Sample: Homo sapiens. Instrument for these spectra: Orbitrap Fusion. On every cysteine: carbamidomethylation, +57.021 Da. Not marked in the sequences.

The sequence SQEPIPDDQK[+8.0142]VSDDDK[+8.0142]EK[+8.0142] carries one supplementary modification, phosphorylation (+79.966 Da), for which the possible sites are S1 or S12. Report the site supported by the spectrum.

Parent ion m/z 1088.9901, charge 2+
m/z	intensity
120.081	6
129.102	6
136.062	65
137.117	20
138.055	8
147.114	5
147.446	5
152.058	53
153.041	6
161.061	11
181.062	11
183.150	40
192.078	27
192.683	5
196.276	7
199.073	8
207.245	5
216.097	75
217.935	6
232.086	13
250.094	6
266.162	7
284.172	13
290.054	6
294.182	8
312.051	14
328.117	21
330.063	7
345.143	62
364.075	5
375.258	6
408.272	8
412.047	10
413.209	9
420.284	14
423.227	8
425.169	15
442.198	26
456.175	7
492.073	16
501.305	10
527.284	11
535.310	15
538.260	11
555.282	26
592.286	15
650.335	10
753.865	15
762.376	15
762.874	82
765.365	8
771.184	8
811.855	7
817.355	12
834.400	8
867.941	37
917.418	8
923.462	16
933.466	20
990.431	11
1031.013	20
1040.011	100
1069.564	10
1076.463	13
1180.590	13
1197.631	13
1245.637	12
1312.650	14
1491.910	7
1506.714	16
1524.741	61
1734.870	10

The modification is on S12: SQEPIPDDQK[+8.0142]VS[+79.9663]DDDK[+8.0142]EK[+8.0142]. The site that agrees with b2 at 216.097, b3 at 345.143 and b5 at 555.282 is S12 and not S1.

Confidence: confident, 99%
Identified fragments:
| m/z | ion |
|---|---|
| 284.172 | y2 |
| 420.284 | y3 |
| 535.310 | y4 |
| 650.335 | y5 |
| 765.365 | y6 |
| 811.855 | y13^2+ |
| 216.097 | b2 |
| 345.143 | b3 |
| 442.198 | b4 |
| 555.282 | b5 |
| 1245.637 | b11 |
| 137.117 | y1-18 |
| 266.162 | y2-18 |
| 834.400 | y7-98 |
| 933.466 | y8-98 |
| 1069.564 | y9-98 |
| 1197.631 | y10-98 |
| 1312.650 | y11-98 |
| 1524.741 | y13-98 |
| 762.874 | y13-98^2+ |
| 1734.870 | y15-98 |
| 867.941 | y15-98^2+ |
| 199.073 | b2-17 |
| 328.117 | b3-17 |
| 425.169 | b4-17 |
| 538.260 | b5-17 |
| 527.284 | a5 |
| 1040.011 | parent-98^2+ |
| 423.227 | internal PIPD |
| 456.175 | internal PDDQ |
| 592.286 | internal PDDQK[+8.0142] |